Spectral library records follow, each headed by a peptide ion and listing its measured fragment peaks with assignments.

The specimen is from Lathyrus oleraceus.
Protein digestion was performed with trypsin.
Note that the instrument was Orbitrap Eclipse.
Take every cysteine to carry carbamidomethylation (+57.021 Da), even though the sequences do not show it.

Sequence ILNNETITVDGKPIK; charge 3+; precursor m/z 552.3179
> 120.081 -- 14
> 122.081 -- 4
> 129.102 -- 17 [y1-H2O]
> 130.086 -- 7 [y1-NH3]
> 147.113 -- 11 [y1]
> 173.128 -- 12 [internal TV-CO]
> 175.119 -- 6
> 183.149 -- 6
> 186.124 -- 6 [internal GK]
> 187.144 -- 6
> 199.180 -- 60 [a2]
> 201.123 -- 7 [internal TV]
> 212.066 -- 9
> 219.150 -- 5
> 227.175 -- 16 [b2]
> 228.134 -- 9 [internal LN]
> 229.093 -- 18 [internal NN]
> 244.093 -- 8 [internal NE]
> 244.165 -- 4
> 283.140 -- 4
> 301.151 -- 8 [internal DGK]
> 327.130 -- 6 [internal NET-H2O]
> 341.109 -- 7
> 345.141 -- 5 [internal NET]
> 357.250 -- 42 [y3]
> 358.136 -- 16 [internal NNE]
> 424.147 -- 6
> 429.258 -- 9 [y8++]
> 441.174 -- 13
> 442.158 -- 7
> 459.184 -- 9 [internal NNET]
> 470.236 -- 7
> 471.222 -- 7 [internal LNNE]
> 488.247 -- 89
> 501.267 -- 7
> 511.292 -- 5
> 536.324 -- 5 [y10++]
> 537.231 -- 8
> 542.367 -- 32 [y5]
> 554.258 -- 11
> 555.242 -- 4
> 584.303 -- 6 [b5]
> 600.845 -- 4 [y11++]
> 650.316 -- 7
> 651.304 -- 4
> 657.393 -- 56 [y6]
> 657.868 -- 13 [y12++]
> 667.341 -- 10 [b6-H2O]
> 668.325 -- 6 [b6-NH3]
> 685.352 -- 10 [b6]
> 697.378 -- 6
> 705.884 -- 8 [y13-H2O++]
> 706.376 -- 17 [y13-NH3++]
> 714.889 -- 41 [y13++]
> 720.370 -- 5
> 756.462 -- 38 [y7]
> 762.915 -- 7 [y14-NH3++]
> 771.430 -- 24 [y14++]
> 839.500 -- 5 [y8-H2O]
> 857.508 -- 100 [y8]
> 970.593 -- 33 [y9]
> 1071.639 -- 44 [y10]
> 1200.681 -- 15 [y11]
> 1314.733 -- 4 [y12]
Estimated confidence: high